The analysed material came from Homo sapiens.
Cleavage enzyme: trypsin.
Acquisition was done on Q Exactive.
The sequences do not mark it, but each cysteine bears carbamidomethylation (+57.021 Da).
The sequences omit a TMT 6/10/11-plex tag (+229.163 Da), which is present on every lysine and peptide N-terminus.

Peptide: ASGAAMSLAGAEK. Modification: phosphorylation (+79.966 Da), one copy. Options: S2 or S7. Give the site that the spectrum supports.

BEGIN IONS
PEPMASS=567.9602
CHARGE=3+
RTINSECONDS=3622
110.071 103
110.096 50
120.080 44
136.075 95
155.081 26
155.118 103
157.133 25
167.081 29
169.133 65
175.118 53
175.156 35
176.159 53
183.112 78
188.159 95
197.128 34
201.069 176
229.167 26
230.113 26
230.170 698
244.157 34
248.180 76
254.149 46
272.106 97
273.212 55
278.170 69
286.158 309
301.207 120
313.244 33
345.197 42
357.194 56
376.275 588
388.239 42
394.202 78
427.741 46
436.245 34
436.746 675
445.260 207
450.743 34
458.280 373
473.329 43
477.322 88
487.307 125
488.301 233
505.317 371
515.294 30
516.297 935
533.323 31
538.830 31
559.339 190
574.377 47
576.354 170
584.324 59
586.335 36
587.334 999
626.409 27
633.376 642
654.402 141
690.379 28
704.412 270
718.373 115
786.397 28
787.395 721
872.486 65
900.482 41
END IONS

b(3) at 445.260, b(4) at 516.297 and b(5) at 587.334 can be explained by S7 but not by S2. Assigned site S7: ASGAAMS[+79.9663]LAGAEK.

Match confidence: 0.99
Peak assignments: 230.17 -> intact tag; 244.16 -> y(2)-H2O²⁺; 273.21 -> a(1); 301.21 -> b(1); 376.28 -> y(1); 388.24 -> b(2); 445.26 -> b(3); 487.31 -> y(2)-H2O; 488.30 -> a(4); 505.32 -> y(2); 516.30 -> b(4); 559.34 -> a(5); 576.35 -> y(3); 587.33 -> b(5); 633.38 -> y(4); 690.38 -> a(6); 704.41 -> y(5); 718.37 -> b(6); 787.40 -> b(7)-H3PO4; 900.48 -> b(8)-H3PO4